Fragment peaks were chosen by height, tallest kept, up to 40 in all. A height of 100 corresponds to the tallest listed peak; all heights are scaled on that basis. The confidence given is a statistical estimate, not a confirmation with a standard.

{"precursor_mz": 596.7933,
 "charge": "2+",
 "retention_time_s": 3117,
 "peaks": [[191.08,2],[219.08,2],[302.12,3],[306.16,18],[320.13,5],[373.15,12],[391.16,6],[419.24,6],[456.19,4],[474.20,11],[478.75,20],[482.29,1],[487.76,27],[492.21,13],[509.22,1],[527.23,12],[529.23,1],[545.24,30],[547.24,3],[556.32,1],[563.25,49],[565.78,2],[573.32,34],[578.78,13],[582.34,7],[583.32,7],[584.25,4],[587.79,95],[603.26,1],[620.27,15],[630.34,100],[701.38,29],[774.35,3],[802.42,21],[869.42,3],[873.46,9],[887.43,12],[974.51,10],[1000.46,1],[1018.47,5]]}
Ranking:
  SMTATAGPGLMR (prob. 0.99)
Elemental formula: C48H85N15O16S2
Monoisotopic mass: 1191.5740 Da
Error: -1.6 ppm
Matched intensity: 90%
Bonds covered: 9 of 11
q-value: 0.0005
Residues the ladder does not order: S1-M2, P8-G9
Peak identities:
306.16  y2
419.24  y3
573.32  y5
630.34  y6
701.38  y7
802.42  y8
873.46  y9
974.51  y10
487.76  y10++
219.08  b2
320.13  b3
391.16  b4
492.21  b5
563.25  b6
620.27  b7
774.35  b9
887.43  b10
1018.47  b11
478.75  y10-H2O++
302.12  b3-H2O
373.15  b4-H2O
474.20  b5-H2O
545.24  b6-H2O
869.42  b10-H2O
1000.46  b11-H2O
191.08  a2
587.79  precursor-H2O++

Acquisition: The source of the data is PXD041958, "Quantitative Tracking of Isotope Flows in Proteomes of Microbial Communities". Experimental condition: organism: acid mine drainage microbial community; material: biofilm; time: time point 0; setting: laboratory bioreactor, 40 °C, aerobic. Digestion enzyme: trypsin. The instrument was LTQ Orbitrap Velos, and the fragmentation method was CID.